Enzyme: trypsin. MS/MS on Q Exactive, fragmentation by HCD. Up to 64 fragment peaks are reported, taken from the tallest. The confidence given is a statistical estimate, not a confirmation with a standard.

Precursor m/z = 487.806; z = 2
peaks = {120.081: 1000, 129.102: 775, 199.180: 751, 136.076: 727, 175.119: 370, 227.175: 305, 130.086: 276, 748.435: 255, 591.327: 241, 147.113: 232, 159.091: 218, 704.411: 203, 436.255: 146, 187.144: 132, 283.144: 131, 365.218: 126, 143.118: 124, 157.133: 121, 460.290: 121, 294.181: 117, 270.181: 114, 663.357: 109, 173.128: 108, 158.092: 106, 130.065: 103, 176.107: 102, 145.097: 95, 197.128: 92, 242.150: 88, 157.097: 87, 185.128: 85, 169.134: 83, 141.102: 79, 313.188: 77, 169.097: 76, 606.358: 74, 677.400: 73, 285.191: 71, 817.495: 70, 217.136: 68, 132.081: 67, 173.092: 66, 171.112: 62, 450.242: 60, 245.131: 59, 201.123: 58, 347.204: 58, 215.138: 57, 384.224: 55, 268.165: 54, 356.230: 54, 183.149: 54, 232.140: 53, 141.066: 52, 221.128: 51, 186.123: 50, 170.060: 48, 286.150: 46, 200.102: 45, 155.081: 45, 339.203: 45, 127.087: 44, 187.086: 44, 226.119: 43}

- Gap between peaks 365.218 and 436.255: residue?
  A gap of 71.037 fits alanine (A), residue mass 71.037.

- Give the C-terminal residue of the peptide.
  The residue is lysine (K).

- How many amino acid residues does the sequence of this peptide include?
  Residue count: 10.

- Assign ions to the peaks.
  147.113 [y1 +K], 294.181 [y2 +F], 365.218 [y3 +A], 436.255 [y4 +A], 606.358 [y6 +GI], 677.400 [y7 +A], 339.203 [y7(2+)], 748.435 [y8 +A], 227.175 [b2 +LL], 129.102 [y1-H2O], 130.086 [y1-NH3], 199.180 [a2], 200.102 [int(AAG)], 242.150 [int(AGI)], 313.188 [int(LAAG)], 120.081 [immonium F]

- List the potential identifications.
  1. LLAAGIAAFK | firm, 99%

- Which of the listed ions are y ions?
  y1, y2, y3, y4, y6, y7 and y8.